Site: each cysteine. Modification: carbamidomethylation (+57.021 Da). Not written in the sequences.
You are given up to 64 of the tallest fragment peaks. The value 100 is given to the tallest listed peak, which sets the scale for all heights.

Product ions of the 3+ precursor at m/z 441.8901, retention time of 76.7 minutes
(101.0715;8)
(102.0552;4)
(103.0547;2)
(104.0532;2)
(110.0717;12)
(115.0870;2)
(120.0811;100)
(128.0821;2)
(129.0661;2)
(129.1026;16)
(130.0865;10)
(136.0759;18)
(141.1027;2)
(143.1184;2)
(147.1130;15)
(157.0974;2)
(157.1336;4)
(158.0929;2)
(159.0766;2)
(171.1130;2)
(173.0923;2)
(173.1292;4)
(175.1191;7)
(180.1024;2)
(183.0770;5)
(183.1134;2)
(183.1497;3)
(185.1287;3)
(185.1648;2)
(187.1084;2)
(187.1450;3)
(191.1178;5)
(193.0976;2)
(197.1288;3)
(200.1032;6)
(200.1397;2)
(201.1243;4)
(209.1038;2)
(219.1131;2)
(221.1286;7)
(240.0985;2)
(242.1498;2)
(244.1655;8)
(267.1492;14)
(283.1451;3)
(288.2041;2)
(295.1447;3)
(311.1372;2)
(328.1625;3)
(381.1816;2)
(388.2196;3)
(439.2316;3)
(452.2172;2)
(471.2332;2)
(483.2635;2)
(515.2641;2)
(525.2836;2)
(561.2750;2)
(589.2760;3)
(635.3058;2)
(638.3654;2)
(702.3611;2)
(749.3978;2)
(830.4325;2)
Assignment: FFAQQLHASM[+15.9949]K [near certain, 99%]
Modified residues: oxidation on M10 | Error: +3.3 ppm | Cleavages seen: 6 of 10 | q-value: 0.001 | Protein match: Annexin (nex-1, G5EEA8) | Precursor neutral mass: 1322.648 Da | Order taken from the database: A3-Q5, S9-M10
Explained peaks:
imm. Q 101.0715
imm. M 104.0532
imm. H 110.0717
imm. F 120.0811
y1-H2O 129.1026
y1-NH3 130.0865
y1 147.1130
AS internal 159.0766
FA-CO internal 191.1178
AQ internal 200.1032
HA internal 209.1038
FA internal 219.1131
QL internal 242.1498
a2 267.1492
b2 295.1447
AQQ internal 328.1625
y3 381.1816
y4-CH4SO 388.2196
y4 452.2172
y8-NH3++ 471.2332
y9-CH4SO++ 483.2635
y9++ 515.2641
y5 589.2760
y6-CH4SO 638.3654
y6 702.3611

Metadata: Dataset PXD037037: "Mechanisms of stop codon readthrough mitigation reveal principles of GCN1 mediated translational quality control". Species listed for the study: Caenorhabditis elegans and Homo sapiens. Enzyme used for proteolysis: trypsin. Instrument = Q Exactive HF; fragmentation = HCD.